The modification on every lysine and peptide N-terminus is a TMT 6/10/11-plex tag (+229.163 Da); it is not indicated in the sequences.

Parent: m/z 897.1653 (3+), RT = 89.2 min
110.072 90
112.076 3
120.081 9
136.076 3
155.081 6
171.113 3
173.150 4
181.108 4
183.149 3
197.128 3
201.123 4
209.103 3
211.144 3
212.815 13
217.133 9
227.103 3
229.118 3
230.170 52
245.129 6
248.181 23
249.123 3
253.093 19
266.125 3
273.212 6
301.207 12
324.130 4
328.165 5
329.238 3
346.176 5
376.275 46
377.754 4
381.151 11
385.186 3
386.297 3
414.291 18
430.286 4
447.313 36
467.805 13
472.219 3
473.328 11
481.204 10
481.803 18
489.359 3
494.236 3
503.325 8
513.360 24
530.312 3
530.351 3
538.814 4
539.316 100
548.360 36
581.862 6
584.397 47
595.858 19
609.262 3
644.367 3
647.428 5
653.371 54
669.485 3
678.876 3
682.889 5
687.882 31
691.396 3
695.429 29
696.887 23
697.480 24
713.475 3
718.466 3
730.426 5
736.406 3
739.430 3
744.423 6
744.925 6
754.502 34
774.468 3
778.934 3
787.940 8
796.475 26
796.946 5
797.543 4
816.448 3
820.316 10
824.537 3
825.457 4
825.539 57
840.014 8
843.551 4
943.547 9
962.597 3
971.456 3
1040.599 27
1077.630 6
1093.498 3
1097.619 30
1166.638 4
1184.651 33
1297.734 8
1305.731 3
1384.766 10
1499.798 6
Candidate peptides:
#1 ALVAIGAHDLDSLSGPFTFTAK	0.99
Mods: only the fixed ones; Calculated monoisotopic mass: 2688.4892 Da; Precursor error: -5.6 ppm; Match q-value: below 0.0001; Neutral mass: 2688.474 Da; Residues the ladder does not order: none
Annotated peaks: y1 = 376.28, y2 = 447.31, y3 = 548.36, y4 = 695.43, y5 = 796.48, y6 = 943.55, y7 = 1040.60, y8 = 1097.62, y9 = 1184.65, y10 = 1297.73, y11 = 1384.77, y12 = 1499.80, b1 = 301.21, b2 = 414.29, b3 = 513.36, b4 = 584.40, b5 = 697.48, b6 = 754.50, b7 = 825.54, b8 = 962.60, b8^2+ = 481.80, b9 = 1077.63, b9^2+ = 539.32, b10^2+ = 595.86, b11 = 1305.73, b11^2+ = 653.37, b12^2+ = 696.89, b14^2+ = 796.95, b15^2+ = 825.46, y2-NH3 = 430.29, y3-H2O = 530.35, y9-H2O = 1166.64, b9-H2O^2+ = 530.31, b11-H2O^2+ = 644.37, b12-H2O^2+ = 687.88, b13-H2O^2+ = 744.42, b14-H2O^2+ = 787.94, b15-H2O^2+ = 816.45, a1 = 273.21, a2 = 386.30, a5 = 669.49, a7 = 797.54, internal GP = 155.08, internal VA = 171.11, internal AH-CO = 181.11, internal SL = 201.12, internal AH = 209.10, internal PF-CO = 217.13, internal DL = 229.12, internal PF = 245.13, internal FT = 249.12, internal HD = 253.09, internal GAH = 266.13, internal AHD = 324.13, internal PFT-H2O = 328.17, internal PFT = 346.18, internal GAHD = 381.15, internal HDLD = 481.20, Imm-H = 110.07, Imm-F = 120.08, cleaved tag = 230.17, b13-H2O^2+ isotope = 744.93

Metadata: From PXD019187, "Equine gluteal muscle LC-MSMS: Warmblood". The biological material was derived from Equus caballus. Protease used: trypsin. Instrument = Q Exactive HF.